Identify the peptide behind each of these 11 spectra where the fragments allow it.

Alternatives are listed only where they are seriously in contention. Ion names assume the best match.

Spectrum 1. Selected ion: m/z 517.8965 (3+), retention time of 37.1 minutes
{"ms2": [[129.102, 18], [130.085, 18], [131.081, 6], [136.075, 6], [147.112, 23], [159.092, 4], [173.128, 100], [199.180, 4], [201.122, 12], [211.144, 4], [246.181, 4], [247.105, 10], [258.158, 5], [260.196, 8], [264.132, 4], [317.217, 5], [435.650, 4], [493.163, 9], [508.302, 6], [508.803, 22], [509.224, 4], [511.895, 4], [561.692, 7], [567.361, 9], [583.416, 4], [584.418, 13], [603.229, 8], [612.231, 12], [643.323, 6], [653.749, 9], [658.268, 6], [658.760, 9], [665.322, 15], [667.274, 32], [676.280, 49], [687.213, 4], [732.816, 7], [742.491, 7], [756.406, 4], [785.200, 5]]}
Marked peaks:
129.102: y(1)-H2O
130.085: y(1)-NH3
147.112: y(1)
159.092: immonium W
173.128: a(2)
201.122: b(2)
246.181: y(2)
317.217: y(3)
509.224: y(8)-H2O++
511.895: precursor-H2O+++
561.692: b(9)++
567.361: y(5)
653.749: b(11)++
667.274: y(11)-H2O++
676.280: y(11)++
732.816: y(12)++
Proposed peptide: SLSNDWEDHLAVK, carrying a calcium ion in place of two protons (+37.947 Da) at an undetermined site
Conf.: 90%
From protein: Heat shock protein 90 (hsp-90, Q18688)
Location: 286-298

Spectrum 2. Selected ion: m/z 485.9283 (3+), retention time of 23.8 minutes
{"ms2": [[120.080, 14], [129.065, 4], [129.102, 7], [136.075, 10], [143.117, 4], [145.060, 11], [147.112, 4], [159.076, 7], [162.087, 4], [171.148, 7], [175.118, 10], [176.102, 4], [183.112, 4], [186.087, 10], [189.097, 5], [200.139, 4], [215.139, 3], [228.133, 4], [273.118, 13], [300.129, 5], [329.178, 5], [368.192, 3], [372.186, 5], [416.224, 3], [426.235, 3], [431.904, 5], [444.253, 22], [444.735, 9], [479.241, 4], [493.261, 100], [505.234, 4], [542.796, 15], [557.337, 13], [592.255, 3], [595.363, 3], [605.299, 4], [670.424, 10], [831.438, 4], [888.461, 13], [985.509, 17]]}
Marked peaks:
136.075: immonium Y
145.060: b(2)
175.118: y(1)
186.087: int(GQ)
200.139: int(QV-CO)
228.133: int(QV)
273.118: b(3)
372.186: b(4)
416.224: y(7)++
444.735: y(8)++
493.261: y(9)++
542.796: y(10)++
831.438: y(7)
888.461: y(8)
985.509: y(9)
Proposed peptide: SGQVVPGYGH(+15.99)AVLR
Conf.: 35%
Runners-up: something unlisted [65%]

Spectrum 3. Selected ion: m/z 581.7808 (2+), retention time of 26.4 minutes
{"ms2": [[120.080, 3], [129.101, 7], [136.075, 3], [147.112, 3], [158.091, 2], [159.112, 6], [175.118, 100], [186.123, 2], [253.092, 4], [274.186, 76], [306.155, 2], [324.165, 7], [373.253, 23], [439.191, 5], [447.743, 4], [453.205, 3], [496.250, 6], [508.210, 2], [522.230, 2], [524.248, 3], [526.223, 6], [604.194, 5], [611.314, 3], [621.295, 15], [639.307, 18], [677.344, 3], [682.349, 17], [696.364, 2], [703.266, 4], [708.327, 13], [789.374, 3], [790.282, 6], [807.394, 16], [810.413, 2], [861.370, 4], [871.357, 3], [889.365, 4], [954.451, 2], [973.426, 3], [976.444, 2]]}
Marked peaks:
158.091: y(1)-NH3
159.112: a(2)
175.118: y(1)
253.092: int(HD)
274.186: y(2)
306.155: b(3)-H2O
324.165: b(3)
373.253: y(3)
439.191: b(4)
453.205: int(HDSL)
508.210: b(5)-H2O
524.248: y(4)
526.223: b(5)
611.314: a(6)
621.295: b(6)-H2O
639.307: b(6)
861.370: a(8)
871.357: b(8)-H2O
889.365: b(8)
976.444: y(8)
Proposed peptide: SVHDSLC(+47.98)VVR
Conf.: 90%
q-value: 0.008
From protein: T-complex protein 1 subunit alpha (cct-1, P41988)
Location: 394-403

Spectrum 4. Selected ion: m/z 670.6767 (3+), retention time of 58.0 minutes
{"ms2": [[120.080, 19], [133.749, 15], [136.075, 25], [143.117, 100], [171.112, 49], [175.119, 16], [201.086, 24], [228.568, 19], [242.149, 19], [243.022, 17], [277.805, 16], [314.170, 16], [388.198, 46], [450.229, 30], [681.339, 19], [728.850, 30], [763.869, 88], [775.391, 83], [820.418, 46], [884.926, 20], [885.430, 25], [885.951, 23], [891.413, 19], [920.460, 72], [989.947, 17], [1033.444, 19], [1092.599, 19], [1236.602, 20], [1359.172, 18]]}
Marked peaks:
136.075: immonium Y
143.117: a(2)
171.112: b(2)
175.119: y(1)
201.086: int(AE)
242.149: b(3)
314.170: int(IAE)
388.198: y(7)++
450.229: y(4)
763.869: y(14)++
775.391: y(7)
820.418: y(15)++
884.926: y(16)++
885.430: y(16)++ iso1
920.460: y(17)++
Proposed peptide: GIAELAIYPAVDPLDSTSR with a sodium ion in place of a proton (+21.982 Da) (unlocalised)
Conf.: 40%
Runners-up: something unlisted [60%]

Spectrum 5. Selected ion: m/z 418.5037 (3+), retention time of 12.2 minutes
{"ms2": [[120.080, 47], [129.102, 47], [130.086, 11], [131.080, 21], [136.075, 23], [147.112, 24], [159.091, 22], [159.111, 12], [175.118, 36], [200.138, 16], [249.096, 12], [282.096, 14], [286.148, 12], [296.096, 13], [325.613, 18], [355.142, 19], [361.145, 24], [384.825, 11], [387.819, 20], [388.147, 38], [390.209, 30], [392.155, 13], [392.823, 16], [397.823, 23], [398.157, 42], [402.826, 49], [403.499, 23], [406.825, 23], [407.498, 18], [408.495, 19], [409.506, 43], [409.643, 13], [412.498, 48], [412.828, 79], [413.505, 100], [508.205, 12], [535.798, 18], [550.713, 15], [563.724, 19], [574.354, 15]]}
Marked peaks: none
Proposed peptide: unidentified

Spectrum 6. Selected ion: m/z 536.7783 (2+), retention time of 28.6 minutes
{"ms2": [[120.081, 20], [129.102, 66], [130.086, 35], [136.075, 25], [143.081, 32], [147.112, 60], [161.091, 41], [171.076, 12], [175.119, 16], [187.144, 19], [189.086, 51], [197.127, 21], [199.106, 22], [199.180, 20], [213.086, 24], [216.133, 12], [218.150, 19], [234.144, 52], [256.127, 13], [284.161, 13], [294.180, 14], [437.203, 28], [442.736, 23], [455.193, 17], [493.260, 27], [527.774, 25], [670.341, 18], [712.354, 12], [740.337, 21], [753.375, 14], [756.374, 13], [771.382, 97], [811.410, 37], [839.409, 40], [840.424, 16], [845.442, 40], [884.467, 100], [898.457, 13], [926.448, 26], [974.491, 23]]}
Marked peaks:
129.102: y(1)-H2O
130.086: y(1)-NH3
147.112: y(1)
161.091: a(2)
171.076: b(2)-H2O
189.086: b(2)
216.133: y(2)-H2O
234.144: y(2)
284.161: b(3)-H2O
442.736: y(8)++
493.260: y(9)++
527.774: precursor-H2O++
670.341: y(6)
740.337: b(7)
753.375: y(7)-H2O
771.382: y(7)
811.410: a(8)
839.409: b(8)
884.467: y(8)
926.448: b(9)
Proposed peptide: STLTDSLVSK and a sodium ion in place of a proton (+21.982 Da), position not fixed by the fragments
Conf.: 90%
From protein: Elongation factor 2 (eef-2, P29691)
Location: 33-42

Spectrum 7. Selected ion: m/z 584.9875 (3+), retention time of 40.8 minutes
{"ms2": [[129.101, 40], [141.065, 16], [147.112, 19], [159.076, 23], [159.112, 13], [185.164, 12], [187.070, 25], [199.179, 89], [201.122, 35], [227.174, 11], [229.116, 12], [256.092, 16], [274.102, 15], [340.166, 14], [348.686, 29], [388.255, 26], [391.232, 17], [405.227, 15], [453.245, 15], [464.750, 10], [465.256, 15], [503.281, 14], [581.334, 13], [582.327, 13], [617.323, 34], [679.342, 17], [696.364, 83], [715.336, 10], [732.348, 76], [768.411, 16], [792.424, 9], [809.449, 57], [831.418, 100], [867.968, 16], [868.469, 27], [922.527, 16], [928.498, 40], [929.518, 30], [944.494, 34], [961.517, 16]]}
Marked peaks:
129.101: y(1)-H2O
147.112: y(1)
199.179: int(LL-CO)
201.122: a(2)
227.174: int(LL)
229.116: b(2)
348.686: b(6)++
388.255: y(4)
405.227: b(7)++
453.245: int(PQNL)
503.281: y(5)
582.327: b(5)
617.323: y(6)
679.342: b(6)-NH3
696.364: b(6)
732.348: y(7)
792.424: b(7)-NH3
809.449: b(7)
831.418: y(8)
922.527: b(8)
944.494: y(9)
Proposed peptide: DLKPQNLLVDNN(+0.98)GAIK
Conf.: 98%
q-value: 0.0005
From protein: Cyclin-dependent kinase 1 (cdk-1, P34556)
Location: 146-161

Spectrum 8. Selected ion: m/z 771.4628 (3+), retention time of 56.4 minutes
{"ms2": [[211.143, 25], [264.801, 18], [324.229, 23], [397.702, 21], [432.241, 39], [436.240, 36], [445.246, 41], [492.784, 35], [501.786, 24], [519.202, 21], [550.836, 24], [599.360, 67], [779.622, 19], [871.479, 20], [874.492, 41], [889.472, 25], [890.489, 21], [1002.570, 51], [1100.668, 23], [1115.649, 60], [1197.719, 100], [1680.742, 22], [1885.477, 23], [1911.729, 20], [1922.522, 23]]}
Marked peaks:
211.143: int(IP)
324.229: int(IIP)
432.241: y(4)
436.240: b(10)-H2O++
445.246: b(10)++
492.784: b(11)-H2O++
501.786: b(11)++
550.836: y(10)++
599.360: y(11)++
871.479: b(10)-H2O
874.492: y(8)
889.472: b(10)
1002.570: b(11)
1100.668: y(10)
1115.649: b(12)
1197.719: y(11)
Proposed peptide: PVVGGHAGITIIPLLSQVKPSTK
Conf.: 90%
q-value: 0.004
From protein: Malate dehydrogenase, mitochondrial (mdh-2, O02640)
Location: 199-221

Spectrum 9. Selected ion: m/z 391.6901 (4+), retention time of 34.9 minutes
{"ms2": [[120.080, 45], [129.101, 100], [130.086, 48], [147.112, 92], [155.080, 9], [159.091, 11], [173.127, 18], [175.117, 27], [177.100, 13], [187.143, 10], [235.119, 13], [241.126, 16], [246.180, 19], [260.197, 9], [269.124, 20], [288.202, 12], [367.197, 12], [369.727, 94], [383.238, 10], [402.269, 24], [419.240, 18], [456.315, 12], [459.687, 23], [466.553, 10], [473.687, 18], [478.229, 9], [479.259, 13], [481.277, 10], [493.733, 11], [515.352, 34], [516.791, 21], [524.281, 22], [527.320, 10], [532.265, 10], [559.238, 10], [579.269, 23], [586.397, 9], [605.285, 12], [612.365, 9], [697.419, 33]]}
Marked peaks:
120.080: immonium F
129.101: y(1)-H2O
130.086: y(1)-NH3
147.112: y(1)
246.180: y(2)
473.687: b(8)++
478.229: y(13)+++
493.733: y(9)-NH3++
579.269: y(11)-H2O++
Proposed peptide: MKETAEAFLGTTVK with a calcium ion in place of two protons (+37.947 Da) (unlocalised)
Conf.: 40%
Runners-up: something unlisted [60%]

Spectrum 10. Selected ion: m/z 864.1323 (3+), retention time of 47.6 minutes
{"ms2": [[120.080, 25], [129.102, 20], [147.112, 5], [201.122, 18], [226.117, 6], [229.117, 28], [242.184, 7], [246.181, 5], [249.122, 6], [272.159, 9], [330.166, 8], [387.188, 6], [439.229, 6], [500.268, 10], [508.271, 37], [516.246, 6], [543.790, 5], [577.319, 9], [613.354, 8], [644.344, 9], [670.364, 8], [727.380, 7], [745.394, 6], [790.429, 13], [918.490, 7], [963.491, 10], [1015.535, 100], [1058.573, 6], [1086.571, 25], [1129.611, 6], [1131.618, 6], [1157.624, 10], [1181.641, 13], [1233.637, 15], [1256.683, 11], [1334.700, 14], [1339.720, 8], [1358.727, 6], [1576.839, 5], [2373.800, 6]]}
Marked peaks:
120.080: immonium F
129.102: y(1)-H2O
147.112: y(1)
201.122: a(2)
226.117: int(PQ)
229.117: b(2)
242.184: int(IK)
246.181: y(2)
249.122: int(TF)
272.159: int(TGI)
330.166: b(3)
387.188: b(4)
439.229: int(PQNV)
500.268: b(5)
508.271: y(9)++
516.246: int(P(+15.99)GM(+15.99)VV)
543.790: y(10)++
577.319: y(5)
613.354: b(6)
670.364: b(13)-H2O++
790.429: y(7)
918.490: y(8)
1015.535: y(9)
1058.573: b(10)
1086.571: y(10)
1157.624: b(11)
1181.641: y(22)++
1233.637: y(11)
1256.683: b(12)
1334.700: y(12)
1339.720: b(13)-H2O
Proposed peptide: VETGIIKP(+15.99)GM(+15.99)VVTFAPQNVTTEVK
Conf.: 70%
Runners-up: something unlisted [30%]

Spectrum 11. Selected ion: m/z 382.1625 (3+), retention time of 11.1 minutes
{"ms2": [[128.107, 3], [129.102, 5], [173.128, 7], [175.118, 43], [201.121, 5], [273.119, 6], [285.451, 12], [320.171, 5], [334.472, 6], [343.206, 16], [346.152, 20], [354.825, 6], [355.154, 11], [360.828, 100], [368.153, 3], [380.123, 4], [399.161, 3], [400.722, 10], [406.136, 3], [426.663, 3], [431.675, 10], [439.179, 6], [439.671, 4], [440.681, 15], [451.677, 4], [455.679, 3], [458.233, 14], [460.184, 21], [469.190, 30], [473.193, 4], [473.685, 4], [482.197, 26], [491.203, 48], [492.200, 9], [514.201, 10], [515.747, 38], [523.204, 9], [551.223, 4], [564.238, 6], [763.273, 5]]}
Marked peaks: none
Proposed peptide: not identified

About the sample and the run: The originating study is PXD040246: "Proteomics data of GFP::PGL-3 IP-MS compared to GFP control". Sample from Caenorhabditis elegans. Embryo extracts incubated with GFP-Trap beads, washed, boiled in SDS buffer, SDS-PAGE and in-gel digestion; nanoLC (C18, 73-min gradient) on Orbitrap Exploris 480 with FAIMS Pro (CV -45/-65), DDA, label-free quantification. Recorded for this sample: material: embryos; treatment: heat stress (26 °C); extract: GFP-Trap immunoprecipitation. For digestion, trypsin was used. MS instrument: Orbitrap Exploris 480 | fragmentation: HCD.